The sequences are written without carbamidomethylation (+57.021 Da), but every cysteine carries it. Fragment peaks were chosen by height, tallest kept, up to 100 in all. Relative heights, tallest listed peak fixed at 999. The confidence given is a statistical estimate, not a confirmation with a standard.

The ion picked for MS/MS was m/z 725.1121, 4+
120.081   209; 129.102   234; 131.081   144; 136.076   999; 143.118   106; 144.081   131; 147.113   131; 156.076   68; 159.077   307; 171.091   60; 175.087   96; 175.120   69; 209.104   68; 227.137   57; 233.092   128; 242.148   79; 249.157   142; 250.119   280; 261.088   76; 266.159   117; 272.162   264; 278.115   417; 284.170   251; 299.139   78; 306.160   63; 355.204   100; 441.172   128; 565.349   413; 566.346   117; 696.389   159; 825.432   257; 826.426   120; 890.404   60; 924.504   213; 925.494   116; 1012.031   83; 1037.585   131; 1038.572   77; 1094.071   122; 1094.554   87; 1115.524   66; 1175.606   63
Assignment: TGLYNYYDDEKEKLQLVEMPLAHK 0.90
Modified residues: none
Molecular formula: C131H201N31O41S
Calculated monoisotopic mass: 2896.4317 Da
Precursor error: -4.3 ppm
Intensity explained: 65%
Bonds covered: 11 of 23
Protein match: Serpin H1 (Serpinh1, P29457)
Protein positions: 239-262
Residues whose order the peaks leave open: T1-G2, Y4-Y7, D8-Q15, P20-L21
Fragment assignments:
| m/z | ion |
|---|---|
| 147.113 | y(1) |
| 284.170 | y(2) |
| 355.204 | y(3) |
| 565.349 | y(5) |
| 696.389 | y(6) |
| 825.432 | y(7) |
| 924.504 | y(8) |
| 1037.585 | y(9) |
| 1012.031 | y(17)++ |
| 159.077 | b(2) |
| 272.162 | b(3) |
| 129.102 | y(1)-H2O |
| 131.081 | a(2) |
| 209.104 | internal AH |
| 250.119 | internal YN-CO |
| 278.115 | internal YN |
| 136.076 | immonium Y |

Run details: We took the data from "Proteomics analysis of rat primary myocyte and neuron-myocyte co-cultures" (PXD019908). Sample origin: Rattus norvegicus. Proteolysis was carried out with trypsin. Data were collected on Q Exactive.